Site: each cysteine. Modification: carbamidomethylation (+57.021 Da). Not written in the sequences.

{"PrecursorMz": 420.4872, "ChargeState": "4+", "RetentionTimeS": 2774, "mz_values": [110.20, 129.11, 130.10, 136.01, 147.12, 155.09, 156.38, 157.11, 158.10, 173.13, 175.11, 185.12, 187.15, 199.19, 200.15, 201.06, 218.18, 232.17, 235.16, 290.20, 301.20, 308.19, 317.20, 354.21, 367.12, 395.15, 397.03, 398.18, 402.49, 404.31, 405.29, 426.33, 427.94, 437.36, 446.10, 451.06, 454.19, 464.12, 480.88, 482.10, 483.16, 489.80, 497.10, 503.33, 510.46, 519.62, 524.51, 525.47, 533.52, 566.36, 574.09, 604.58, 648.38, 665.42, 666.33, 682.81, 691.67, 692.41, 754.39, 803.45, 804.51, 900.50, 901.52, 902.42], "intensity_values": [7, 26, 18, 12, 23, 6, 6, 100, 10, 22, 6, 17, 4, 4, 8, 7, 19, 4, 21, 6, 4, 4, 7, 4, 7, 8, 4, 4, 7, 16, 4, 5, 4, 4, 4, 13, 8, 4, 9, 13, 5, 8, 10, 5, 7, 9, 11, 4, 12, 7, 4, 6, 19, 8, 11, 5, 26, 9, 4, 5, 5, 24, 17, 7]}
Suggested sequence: AILSSGLHPHYVSVAK
P(correct): 99%
Close rivals: -
Mods: none
Precursor mass error: -0.3 ppm
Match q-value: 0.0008
Observed mass: 1677.920 Da
Labelled peaks:
129.11 → y1-H2O
136.01 → Imm-Y
147.12 → y1
157.11 → a2
185.12 → b2
200.15 → y2-H2O
218.18 → y2
317.20 → y3
404.31 → y4
405.29 → y4 isotope
451.06 → y8^2
454.19 → b5-H2O
503.33 → y5
519.62 → y9^2
604.58 → y11^2
666.33 → y6
691.67 → y13^2
803.45 → y7
900.50 → y8
901.52 → y8 isotope

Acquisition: Species listed for the study: Rhizobium sp. Leaf68 and Sphingomonas sp. Leaf257. The sample was digested using trypsin. MS2 spectra: HCD, acquired on Orbitrap Fusion. Fragments were measured at unit resolution, so match them within 0.5 m/z.